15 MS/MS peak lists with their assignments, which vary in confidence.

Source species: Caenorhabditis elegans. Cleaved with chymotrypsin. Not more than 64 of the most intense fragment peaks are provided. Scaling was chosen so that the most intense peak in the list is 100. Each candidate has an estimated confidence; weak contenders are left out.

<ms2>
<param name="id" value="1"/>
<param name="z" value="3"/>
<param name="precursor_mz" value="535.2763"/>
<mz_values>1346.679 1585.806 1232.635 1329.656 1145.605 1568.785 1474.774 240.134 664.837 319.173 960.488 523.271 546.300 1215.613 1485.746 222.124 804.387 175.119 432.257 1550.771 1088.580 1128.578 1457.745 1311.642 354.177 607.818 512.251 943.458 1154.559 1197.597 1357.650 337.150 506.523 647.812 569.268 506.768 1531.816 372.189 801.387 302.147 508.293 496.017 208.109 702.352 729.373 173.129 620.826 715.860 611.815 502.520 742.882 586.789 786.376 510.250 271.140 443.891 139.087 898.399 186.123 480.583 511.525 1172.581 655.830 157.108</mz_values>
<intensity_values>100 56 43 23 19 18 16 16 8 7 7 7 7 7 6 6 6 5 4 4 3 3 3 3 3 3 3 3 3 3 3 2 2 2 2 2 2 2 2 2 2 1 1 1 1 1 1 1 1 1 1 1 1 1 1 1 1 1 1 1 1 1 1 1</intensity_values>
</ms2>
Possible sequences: {"EKNSGKREENIGSR": 0.99}
Calculated mass: 1602.8074 Da; Share of listed intensity explained: 67%; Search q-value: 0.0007; Peptide ends: one end was not made by the enzyme
Ion assignments:
175.119 y1
319.173 y3
432.257 y4
546.300 y5
804.387 y7
960.488 y8
1088.580 y9
1145.605 y10
1232.635 y11
1346.679 y12
1474.774 y13
372.189 b3
586.789 b10^2
157.108 y1-H2O
302.147 y3-NH3
786.376 y7-H2O
943.458 y8-NH3
1128.578 y10-NH3
1215.613 y11-NH3
607.818 y11-H2O^2
1329.656 y12-NH3
664.837 y12-H2O^2
1457.745 y13-NH3
729.373 y13-NH3^2
240.134 b2-H2O
354.177 b3-H2O
1154.559 b10-H2O
186.123 internal GK

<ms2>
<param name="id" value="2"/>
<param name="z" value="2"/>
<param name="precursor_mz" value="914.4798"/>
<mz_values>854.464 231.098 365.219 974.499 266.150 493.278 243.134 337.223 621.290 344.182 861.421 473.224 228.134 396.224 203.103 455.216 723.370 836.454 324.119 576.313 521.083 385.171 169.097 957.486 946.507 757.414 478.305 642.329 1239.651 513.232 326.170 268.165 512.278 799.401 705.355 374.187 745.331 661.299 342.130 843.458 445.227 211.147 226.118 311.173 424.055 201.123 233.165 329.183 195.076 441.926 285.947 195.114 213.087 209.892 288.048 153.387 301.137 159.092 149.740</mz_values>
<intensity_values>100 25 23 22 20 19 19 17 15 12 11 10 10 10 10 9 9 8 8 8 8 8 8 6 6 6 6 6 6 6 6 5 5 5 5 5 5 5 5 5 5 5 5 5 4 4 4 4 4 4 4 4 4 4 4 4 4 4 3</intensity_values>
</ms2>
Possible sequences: {"MNKAESSILPPAVQTEL": 0.90}
Calculated mass: 1826.9448 Da; Share of listed intensity explained: 55%; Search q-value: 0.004; Peptide ends: one end was not made by the enzyme
Ion assignments:
757.414 y7
854.464 y8
374.187 b3
445.227 b4
661.299 b6
861.421 b8
974.499 b9
1239.651 b12
243.134 y2-H2O
344.182 y3-H2O
473.224 y4-NH3
836.454 y8-H2O
957.486 b9-NH3
946.507 a9
266.150 internal PPA
268.165 internal PAV
311.173 internal KAE-H2O
329.183 internal KAE
365.219 internal PPAV
396.224 internal PAVQ
493.278 internal PPAVQ

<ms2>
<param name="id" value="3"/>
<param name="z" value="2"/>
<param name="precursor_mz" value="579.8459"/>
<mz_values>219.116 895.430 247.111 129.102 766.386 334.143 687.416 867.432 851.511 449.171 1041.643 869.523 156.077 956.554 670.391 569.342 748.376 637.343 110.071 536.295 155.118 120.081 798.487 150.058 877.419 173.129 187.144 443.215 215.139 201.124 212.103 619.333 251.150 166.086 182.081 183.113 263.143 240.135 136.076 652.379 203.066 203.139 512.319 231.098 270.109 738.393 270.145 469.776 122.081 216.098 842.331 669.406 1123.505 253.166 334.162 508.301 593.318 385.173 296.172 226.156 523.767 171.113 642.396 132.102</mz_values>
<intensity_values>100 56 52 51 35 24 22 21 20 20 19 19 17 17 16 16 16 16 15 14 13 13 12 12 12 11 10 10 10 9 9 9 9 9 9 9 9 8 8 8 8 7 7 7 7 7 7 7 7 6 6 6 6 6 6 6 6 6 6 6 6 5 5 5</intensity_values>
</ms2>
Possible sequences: {"RLVAETKASLA": 0.90}
Calculated mass: 1157.6768 Da; Share of listed intensity explained: 15%; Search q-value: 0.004; Peptide ends: one end was not made by the enzyme
Ion assignments:
203.139 y2
569.342 b5
670.391 b6
798.487 b7
869.523 b8
956.554 b9
253.166 b2-NH3
652.379 b6-H2O
851.511 b8-H2O
469.776 b9-H2O^2
642.396 a6

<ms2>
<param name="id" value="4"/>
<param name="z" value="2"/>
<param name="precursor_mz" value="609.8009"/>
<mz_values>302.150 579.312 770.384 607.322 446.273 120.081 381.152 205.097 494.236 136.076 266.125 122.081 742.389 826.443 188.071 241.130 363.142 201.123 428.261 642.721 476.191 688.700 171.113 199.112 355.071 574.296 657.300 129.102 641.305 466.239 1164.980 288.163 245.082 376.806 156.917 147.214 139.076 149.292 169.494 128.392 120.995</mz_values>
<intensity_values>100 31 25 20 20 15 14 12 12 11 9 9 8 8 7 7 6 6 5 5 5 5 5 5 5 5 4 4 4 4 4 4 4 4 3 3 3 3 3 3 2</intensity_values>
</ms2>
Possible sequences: {"HQDLIYFPW": 0.99}
Calculated mass: 1217.5869 Da; Share of listed intensity explained: 57%; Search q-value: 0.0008; Peptide ends: one end was not made by the enzyme
Ion assignments:
205.097 y1
302.150 y2
266.125 b2
381.152 b3
494.236 b4
607.322 b5
770.384 b6
363.142 b3-H2O
466.239 a4
742.389 a6
120.081 immonium F
136.076 immonium Y

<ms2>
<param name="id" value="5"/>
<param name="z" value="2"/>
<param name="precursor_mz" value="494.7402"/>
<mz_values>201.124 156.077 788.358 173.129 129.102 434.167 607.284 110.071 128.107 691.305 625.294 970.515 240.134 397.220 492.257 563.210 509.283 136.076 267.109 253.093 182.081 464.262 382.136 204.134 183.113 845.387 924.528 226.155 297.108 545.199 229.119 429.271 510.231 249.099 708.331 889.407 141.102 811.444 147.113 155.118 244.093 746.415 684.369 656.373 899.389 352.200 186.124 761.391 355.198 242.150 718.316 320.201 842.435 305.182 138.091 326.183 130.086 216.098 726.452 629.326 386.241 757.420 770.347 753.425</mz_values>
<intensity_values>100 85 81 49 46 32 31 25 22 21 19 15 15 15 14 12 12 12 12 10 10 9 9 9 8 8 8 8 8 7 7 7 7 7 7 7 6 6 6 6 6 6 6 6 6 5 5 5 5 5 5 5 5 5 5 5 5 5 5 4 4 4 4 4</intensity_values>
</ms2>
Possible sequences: {"VTPKEHDY": 0.99}
Calculated mass: 987.4662 Da; Share of listed intensity explained: 53%; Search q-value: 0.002; Peptide ends: one end was not made by the enzyme
Ion assignments:
182.081 y1
297.108 y2
434.167 y3
563.210 y4
691.305 y5
788.358 y6
889.407 y7
201.124 b2
545.199 y4-H2O
770.347 y6-H2O
183.113 b2-H2O
173.129 a2
226.155 internal PK
249.099 internal EH-H2O
253.093 internal HD
267.109 internal EH
355.198 internal PKE
382.136 internal EHD
492.257 internal PKEH
510.231 internal KEHD
607.284 internal PKEHD
110.071 immonium H
136.076 immonium Y

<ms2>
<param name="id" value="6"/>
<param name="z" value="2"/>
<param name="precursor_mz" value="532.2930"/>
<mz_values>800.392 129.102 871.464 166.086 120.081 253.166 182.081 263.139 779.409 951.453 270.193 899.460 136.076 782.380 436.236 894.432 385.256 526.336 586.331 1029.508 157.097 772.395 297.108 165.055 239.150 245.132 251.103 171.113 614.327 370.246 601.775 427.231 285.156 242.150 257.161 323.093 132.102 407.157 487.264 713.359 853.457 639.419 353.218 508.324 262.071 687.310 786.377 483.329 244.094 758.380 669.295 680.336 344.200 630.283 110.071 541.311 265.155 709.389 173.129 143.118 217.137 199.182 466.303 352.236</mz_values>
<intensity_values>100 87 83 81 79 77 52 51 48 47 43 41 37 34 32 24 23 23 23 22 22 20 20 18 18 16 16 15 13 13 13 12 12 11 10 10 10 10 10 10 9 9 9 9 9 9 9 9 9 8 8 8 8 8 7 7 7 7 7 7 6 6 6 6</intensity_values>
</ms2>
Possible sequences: {"GVQKILQDY": 0.95}
Calculated mass: 1062.5710 Da; Share of listed intensity explained: 20%; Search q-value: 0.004; Peptide ends: one end was not made by the enzyme
Ion assignments:
182.081 y1
297.108 y2
157.097 b2
285.156 b3
526.336 b5
639.419 b6
407.157 y3-H2O
508.324 b5-H2O
129.102 a2
257.161 a3
136.076 immonium Y

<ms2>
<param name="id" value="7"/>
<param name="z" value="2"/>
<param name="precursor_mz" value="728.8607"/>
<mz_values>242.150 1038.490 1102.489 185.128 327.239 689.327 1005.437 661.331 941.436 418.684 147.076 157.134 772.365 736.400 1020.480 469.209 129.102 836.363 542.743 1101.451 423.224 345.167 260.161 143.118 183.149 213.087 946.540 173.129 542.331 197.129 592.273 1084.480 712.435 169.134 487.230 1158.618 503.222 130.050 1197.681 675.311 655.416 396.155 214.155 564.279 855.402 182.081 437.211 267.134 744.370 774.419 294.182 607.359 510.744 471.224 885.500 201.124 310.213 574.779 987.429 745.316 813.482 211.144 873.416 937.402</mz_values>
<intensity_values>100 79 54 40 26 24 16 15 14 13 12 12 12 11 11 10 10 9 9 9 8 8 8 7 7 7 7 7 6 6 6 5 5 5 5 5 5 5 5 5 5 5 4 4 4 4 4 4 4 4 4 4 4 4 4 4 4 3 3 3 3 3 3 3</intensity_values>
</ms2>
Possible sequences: {"IAGLPPVEEHM[+15.9949]TF": 0.90}
Calculated mass: 1455.7068 Da; Share of listed intensity explained: 58%; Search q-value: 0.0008; Peptide ends: one end was not made by the enzyme
Ion assignments:
267.134 y2
1005.437 y8
503.222 y8^2
1102.489 y9
185.128 b2
242.150 b3
396.155 y3-H2O
487.230 y4-CH4SO
745.316 y6-CH4SO
941.436 y8-CH4SO
987.429 y8-H2O
471.224 y8-CH4SO^2
1038.490 y9-CH4SO
1084.480 y9-H2O
542.743 y9-H2O^2
157.134 a2
214.155 a3
294.182 internal PPV
423.224 internal PPVE
592.273 internal PVEEH
689.327 internal PPVEEH

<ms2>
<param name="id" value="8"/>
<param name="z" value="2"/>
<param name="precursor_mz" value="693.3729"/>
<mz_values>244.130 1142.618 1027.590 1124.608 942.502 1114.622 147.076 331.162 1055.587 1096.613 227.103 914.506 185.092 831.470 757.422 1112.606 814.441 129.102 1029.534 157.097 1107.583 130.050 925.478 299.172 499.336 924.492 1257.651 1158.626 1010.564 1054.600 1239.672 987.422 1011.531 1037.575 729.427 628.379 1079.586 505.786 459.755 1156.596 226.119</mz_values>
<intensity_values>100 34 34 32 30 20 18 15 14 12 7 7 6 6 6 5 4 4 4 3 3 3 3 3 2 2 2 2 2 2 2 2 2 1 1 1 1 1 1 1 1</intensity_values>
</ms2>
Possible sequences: {"KTIREEGQISPQ": 0.99}
Calculated mass: 1384.7310 Da; Share of listed intensity explained: 88%; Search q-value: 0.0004; Peptide ends: one end was not made by the enzyme
Ion assignments:
147.076 y1
244.130 y2
331.162 y3
1156.596 y10
1257.651 y11
499.336 b4
628.379 b5
757.422 b6
814.441 b7
942.502 b8
1055.587 b9
1142.618 b10
1239.672 b11
130.050 y1-NH3
226.119 y2-H2O
227.103 y2-NH3
924.492 b8-H2O
925.478 b8-NH3
1037.575 b9-H2O
1124.608 b10-H2O
729.427 a6
914.506 a8
1027.590 a9
1114.622 a10
157.097 internal SP-CO
185.092 internal SP
299.172 internal GQI

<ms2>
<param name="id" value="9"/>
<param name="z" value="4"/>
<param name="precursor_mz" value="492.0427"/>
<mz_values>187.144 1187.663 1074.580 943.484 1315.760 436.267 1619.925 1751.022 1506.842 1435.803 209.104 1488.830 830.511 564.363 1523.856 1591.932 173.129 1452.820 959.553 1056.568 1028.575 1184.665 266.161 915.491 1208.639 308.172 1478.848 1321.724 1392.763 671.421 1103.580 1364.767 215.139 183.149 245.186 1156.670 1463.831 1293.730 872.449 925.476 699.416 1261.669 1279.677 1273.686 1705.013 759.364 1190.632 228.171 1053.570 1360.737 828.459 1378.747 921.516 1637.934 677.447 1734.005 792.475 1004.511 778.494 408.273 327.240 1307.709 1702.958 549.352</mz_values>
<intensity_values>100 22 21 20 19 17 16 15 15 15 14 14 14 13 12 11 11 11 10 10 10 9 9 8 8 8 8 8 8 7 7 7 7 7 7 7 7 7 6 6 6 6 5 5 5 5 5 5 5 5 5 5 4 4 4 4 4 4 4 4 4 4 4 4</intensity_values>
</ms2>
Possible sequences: {"TIKVAHKIDETREKALL": 0.99}
Calculated mass: 1964.1419 Da; Share of listed intensity explained: 53%; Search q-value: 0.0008; Peptide ends: one end was not made by the enzyme
Ion assignments:
245.186 y2
830.511 y7
959.553 y8
1074.580 y9
1187.663 y10
1315.760 y11
1452.820 y12
1523.856 y13
1751.022 y15
215.139 b2
778.494 b7
1056.568 y9-H2O
1435.803 y12-NH3
1506.842 y13-NH3
1734.005 y15-NH3
1702.958 b15-H2O
187.144 a2
209.104 internal AH
228.171 internal KV
266.161 internal HK
308.172 internal VAH
436.267 internal KVAH

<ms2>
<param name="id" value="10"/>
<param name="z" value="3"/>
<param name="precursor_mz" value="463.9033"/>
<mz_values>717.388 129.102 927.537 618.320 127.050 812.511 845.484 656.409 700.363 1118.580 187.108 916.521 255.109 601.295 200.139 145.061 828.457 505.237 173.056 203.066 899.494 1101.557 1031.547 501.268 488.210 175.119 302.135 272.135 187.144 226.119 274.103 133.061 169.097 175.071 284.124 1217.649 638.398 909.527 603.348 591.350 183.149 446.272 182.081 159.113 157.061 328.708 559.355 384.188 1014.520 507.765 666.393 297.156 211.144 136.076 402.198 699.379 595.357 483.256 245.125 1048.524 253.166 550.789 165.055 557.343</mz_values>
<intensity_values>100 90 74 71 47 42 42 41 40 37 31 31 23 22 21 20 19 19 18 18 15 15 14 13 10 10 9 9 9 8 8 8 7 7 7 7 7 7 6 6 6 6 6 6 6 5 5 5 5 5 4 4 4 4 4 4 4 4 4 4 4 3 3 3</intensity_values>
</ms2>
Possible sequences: {"GDVSDAKVIRDTN": 0.99}
Calculated mass: 1388.6896 Da; Share of listed intensity explained: 58%; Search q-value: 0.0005; Peptide ends: one end was not made by the enzyme
Ion assignments:
133.061 y1
505.237 y4
618.320 y5
717.388 y6
845.484 y7
916.521 y8
1031.547 y9
1118.580 y10
1217.649 y11
173.056 b2
488.210 y4-NH3
601.295 y5-NH3
699.379 y6-H2O
700.363 y6-NH3
828.457 y7-NH3
899.494 y8-NH3
1014.520 y9-NH3
507.765 y9-NH3^2
1101.557 y10-NH3
550.789 y10-H2O^2
145.061 a2
159.113 internal VS-CO
169.097 internal VS-H2O
175.071 internal SD-CO
187.108 internal VS
200.139 internal AK
203.066 internal SD
272.135 internal RD
274.103 internal SDA
284.124 internal DVS-H2O
302.135 internal DVS
402.198 internal SDAK

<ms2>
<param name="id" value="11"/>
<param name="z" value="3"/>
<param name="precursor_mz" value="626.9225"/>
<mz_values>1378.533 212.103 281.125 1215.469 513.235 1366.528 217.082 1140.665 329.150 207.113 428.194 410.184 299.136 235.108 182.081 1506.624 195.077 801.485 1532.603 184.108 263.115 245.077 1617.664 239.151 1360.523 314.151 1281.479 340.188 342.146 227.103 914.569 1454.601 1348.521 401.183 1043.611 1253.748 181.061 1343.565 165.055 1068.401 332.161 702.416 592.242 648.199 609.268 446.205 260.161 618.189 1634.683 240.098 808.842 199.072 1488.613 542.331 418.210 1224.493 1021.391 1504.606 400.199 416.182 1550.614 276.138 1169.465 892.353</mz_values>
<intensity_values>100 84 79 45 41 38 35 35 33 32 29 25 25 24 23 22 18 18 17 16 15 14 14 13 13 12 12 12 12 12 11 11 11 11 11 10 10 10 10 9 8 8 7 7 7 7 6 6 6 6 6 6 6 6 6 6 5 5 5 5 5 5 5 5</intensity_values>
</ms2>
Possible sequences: {"DEQKPMEEQVNPSFY and a calcium ion in place of two protons (+37.947 Da), position not fixed by the fragments": 0.90}
Ion assignments:
182.081 y1
329.150 y2
416.182 y3
513.235 y4
1021.391 y8
1281.479 y10
1378.533 y11
1506.624 y12
1634.683 y13
245.077 b2
1366.528 b11
1550.614 b13
609.268 y5-H2O
1360.523 y11-H2O
1488.613 y12-H2O
1617.664 y13-NH3
808.842 y13-H2O^2
1348.521 b11-H2O
1532.603 b13-H2O
217.082 a2
281.125 internal NPS-H2O
299.136 internal NPS
314.151 internal PSF-H2O
332.161 internal PSF
446.205 internal NPSF

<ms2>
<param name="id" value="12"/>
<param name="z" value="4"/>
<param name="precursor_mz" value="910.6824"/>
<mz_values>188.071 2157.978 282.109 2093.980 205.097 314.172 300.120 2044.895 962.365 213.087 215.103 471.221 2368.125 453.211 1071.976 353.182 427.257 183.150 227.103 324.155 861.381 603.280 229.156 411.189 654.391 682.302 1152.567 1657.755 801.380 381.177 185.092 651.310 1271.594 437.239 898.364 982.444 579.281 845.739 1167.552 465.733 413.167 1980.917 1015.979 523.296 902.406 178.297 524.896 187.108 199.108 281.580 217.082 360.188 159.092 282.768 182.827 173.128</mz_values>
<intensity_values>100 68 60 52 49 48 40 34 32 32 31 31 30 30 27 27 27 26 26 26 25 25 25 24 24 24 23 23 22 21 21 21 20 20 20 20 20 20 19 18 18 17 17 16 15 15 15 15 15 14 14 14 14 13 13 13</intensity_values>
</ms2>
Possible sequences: {"NEM[+15.9949]RGNEDAKKTSDEPPEIPLPSGTQPTPDSVW with an M+1 precursor": 0.90}
Calculated mass: 3637.6842 Da; Share of listed intensity explained: 44%; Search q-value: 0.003
Ion assignments:
205.097 y1
603.280 y5
801.380 y7
1271.594 y12
962.365 b8
861.381 b15^2
2044.895 b18
682.302 b18^3
2157.978 b19
2368.125 b21
898.364 b8-CH4SO
1657.755 b15-CH4SO
2093.980 b19-CH4SO
282.109 internal PDS-H2O
300.120 internal PDS
324.155 internal EPP
411.189 internal PTPD
437.239 internal PPEI
471.221 internal PSGTQ
159.092 immonium W

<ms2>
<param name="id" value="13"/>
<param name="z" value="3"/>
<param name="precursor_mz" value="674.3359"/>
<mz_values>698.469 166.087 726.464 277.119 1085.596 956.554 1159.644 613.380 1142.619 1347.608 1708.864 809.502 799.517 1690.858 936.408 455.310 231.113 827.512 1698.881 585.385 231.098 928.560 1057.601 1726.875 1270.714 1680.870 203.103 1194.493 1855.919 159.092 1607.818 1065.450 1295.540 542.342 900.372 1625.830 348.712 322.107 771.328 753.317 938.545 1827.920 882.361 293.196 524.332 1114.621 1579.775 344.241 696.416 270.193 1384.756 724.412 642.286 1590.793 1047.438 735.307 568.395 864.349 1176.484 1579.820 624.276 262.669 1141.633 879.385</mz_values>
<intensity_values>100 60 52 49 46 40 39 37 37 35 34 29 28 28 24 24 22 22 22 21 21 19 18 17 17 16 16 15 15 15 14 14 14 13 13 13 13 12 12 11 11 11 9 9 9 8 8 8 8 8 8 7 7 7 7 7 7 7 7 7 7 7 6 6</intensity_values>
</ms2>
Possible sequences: {"RIGKSALTEEGKNN[-17.0265]GSTEF": 0.55, "RIGKSALTEEGKN[-17.0265]NGSTEF": 0.15}
Ion assignments under the best match:
166.087 y1
879.385 y8
936.408 y9
1065.450 y10
1194.493 y11
1295.540 y12
270.193 b2
455.310 b4
542.342 b5
613.380 b6
726.464 b7
827.512 b8
956.554 b9
1085.596 b10
1142.619 b11
1270.714 b12
1384.756 b13
1625.830 b16
1726.875 b17
1855.919 b18
277.119 y2-H2O
1047.438 y10-H2O
1176.484 y11-H2O
524.332 b5-H2O
262.669 b5-H2O^2
809.502 b8-H2O
938.545 b9-H2O
1607.818 b16-H2O
1708.864 b17-H2O
585.385 a6
698.469 a7
799.517 a8
928.560 a9
1057.601 a10
1114.621 a11
1698.881 a17
1827.920 a18
203.103 internal TE-CO
231.098 internal TE

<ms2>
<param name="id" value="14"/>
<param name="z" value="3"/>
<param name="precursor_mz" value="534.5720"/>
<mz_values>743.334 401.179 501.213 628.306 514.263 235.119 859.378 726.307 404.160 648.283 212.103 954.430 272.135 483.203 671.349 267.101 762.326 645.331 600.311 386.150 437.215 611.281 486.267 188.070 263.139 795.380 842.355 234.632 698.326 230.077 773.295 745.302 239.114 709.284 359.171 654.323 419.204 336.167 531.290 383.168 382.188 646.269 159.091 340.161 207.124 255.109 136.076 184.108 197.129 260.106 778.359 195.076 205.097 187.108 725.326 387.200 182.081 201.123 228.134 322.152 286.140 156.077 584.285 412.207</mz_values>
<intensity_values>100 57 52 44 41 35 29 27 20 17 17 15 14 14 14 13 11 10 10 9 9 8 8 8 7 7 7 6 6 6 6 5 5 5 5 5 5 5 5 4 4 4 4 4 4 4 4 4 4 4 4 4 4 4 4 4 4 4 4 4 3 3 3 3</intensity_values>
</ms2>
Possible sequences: {"RDELNDPNFPHTM[+15.9949]": 0.99}
Calculated mass: 1600.6940 Da; Share of listed intensity explained: 83%; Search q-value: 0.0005; Peptide ends: one end was not made by the enzyme
Ion assignments:
267.101 y2
404.160 y3
501.213 y4
648.283 y5
762.326 y6
859.378 y7
272.135 b2
401.179 b3
514.263 b4
628.306 b5
743.334 b6
954.430 b8
340.161 y3-CH4SO
386.150 y3-H2O
437.215 y4-CH4SO
483.203 y4-H2O
584.285 y5-CH4SO
698.326 y6-CH4SO
745.302 y6-NH3
795.380 y7-CH4SO
842.355 y7-NH3
255.109 b2-NH3
383.168 b3-H2O
611.281 b5-NH3
725.326 b6-H2O
726.307 b6-NH3
486.267 a4
600.311 a5
184.108 internal PN-CO
207.124 internal PH-CO
212.103 internal PN
228.134 internal LN
230.077 internal ND
235.119 internal PH
239.114 internal HT
336.167 internal PHT
359.171 internal PNF
382.188 internal FPH

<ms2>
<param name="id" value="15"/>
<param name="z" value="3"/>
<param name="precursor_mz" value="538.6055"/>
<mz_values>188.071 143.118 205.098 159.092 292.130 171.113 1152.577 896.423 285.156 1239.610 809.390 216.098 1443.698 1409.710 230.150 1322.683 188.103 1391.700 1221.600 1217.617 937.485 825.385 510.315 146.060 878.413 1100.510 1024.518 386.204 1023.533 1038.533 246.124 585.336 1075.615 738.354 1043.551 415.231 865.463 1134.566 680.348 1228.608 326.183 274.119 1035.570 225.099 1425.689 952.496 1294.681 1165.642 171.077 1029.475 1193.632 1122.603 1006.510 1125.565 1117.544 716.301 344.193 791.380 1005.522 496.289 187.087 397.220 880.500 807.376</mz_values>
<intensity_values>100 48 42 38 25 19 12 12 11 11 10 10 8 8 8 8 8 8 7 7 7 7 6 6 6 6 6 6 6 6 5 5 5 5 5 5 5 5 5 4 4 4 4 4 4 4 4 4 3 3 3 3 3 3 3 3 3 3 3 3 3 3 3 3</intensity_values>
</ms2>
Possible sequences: {"AVNTKAGKQHSAESW": 0.99}
Calculated mass: 1612.7958 Da; Share of listed intensity explained: 54%; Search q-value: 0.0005; Peptide ends: one end was not made by the enzyme
Ion assignments:
205.098 y1
292.130 y2
716.301 y6
1029.475 y9
1100.510 y10
1228.608 y11
1443.698 y13
171.113 b2
285.156 b3
386.204 b4
585.336 b6
1035.570 b10
1122.603 b11
1193.632 b12
1322.683 b13
1409.710 b14
187.087 y1-H2O
274.119 y2-H2O
1425.689 y13-H2O
496.289 b5-H2O
880.500 b9-H2O
1391.700 b14-H2O
143.118 a2
1165.642 a12
1294.681 a13
188.103 internal NT-CO
216.098 internal NT
225.099 internal HS
230.150 internal TK
326.183 internal NTK-H2O
344.193 internal NTK
415.231 internal NTKA
159.092 immonium W